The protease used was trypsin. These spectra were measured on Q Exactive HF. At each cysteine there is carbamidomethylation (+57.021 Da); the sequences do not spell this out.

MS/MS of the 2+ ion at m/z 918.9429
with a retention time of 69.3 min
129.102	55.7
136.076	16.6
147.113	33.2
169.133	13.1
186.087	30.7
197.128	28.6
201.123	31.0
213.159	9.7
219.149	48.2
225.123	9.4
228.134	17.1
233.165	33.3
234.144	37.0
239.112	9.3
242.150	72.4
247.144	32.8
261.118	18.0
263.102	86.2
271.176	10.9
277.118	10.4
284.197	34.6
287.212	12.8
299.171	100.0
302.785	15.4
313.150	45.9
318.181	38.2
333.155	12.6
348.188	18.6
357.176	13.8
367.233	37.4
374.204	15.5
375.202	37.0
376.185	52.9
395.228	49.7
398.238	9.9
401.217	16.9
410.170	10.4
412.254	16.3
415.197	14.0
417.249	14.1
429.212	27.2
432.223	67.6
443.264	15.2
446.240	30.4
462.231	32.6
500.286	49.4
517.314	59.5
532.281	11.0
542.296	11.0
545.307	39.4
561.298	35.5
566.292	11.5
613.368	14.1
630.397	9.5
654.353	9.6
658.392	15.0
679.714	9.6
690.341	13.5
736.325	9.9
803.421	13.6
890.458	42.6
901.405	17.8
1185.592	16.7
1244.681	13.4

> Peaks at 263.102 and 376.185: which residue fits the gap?
A difference of 113.083 is observed; it matches leucine or isoleucine (L/I), residue mass 113.084.

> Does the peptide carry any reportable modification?
No, none to report.

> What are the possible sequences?
FDLFEGTHSLEVNNSK
ID confidence: 99%

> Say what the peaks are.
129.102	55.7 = y(1)-H2O+
136.076	16.6 = ?
147.113	33.2 = y(1)+
169.133	13.1 = ?
186.087	30.7 = ?
197.128	28.6 = ?
201.123	31.0 = ?
213.159	9.7 = ?
219.149	48.2 = ?
225.123	9.4 = ?
228.134	17.1 = ?
233.165	33.3 = ?
234.144	37.0 = y(2)+
239.112	9.3 = ?
242.150	72.4 = ?
247.144	32.8 = ?
261.118	18.0 = ?
263.102	86.2 = b(2)+
271.176	10.9 = ?
277.118	10.4 = ?
284.197	34.6 = ?
287.212	12.8 = ?
299.171	100.0 = ?
302.785	15.4 = ?
313.150	45.9 = ?
318.181	38.2 = ?
333.155	12.6 = ?
348.188	18.6 = y(3)+
357.176	13.8 = ?
367.233	37.4 = ?
374.204	15.5 = ?
375.202	37.0 = ?
376.185	52.9 = b(3)+
395.228	49.7 = ?
398.238	9.9 = ?
401.217	16.9 = ?
410.170	10.4 = ?
412.254	16.3 = ?
415.197	14.0 = ?
417.249	14.1 = ?
429.212	27.2 = ?
432.223	67.6 = ?
443.264	15.2 = ?
446.240	30.4 = ?
462.231	32.6 = y(4)+
500.286	49.4 = ?
517.314	59.5 = ?
532.281	11.0 = ?
542.296	11.0 = ?
545.307	39.4 = ?
561.298	35.5 = y(5)+
566.292	11.5 = ?
613.368	14.1 = ?
630.397	9.5 = ?
654.353	9.6 = ?
658.392	15.0 = ?
679.714	9.6 = ?
690.341	13.5 = y(6)+
736.325	9.9 = ?
803.421	13.6 = y(7)+
890.458	42.6 = y(8)+
901.405	17.8 = ?
1185.592	16.7 = y(11)+
1244.681	13.4 = ?

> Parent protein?
N-alpha-acetyltransferase 35, NatC auxiliary subunit (MAK10, Q02197), residues 44 to 59.

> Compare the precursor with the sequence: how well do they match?
Calculated m/z 918.9418 implies an error of +1.2 ppm.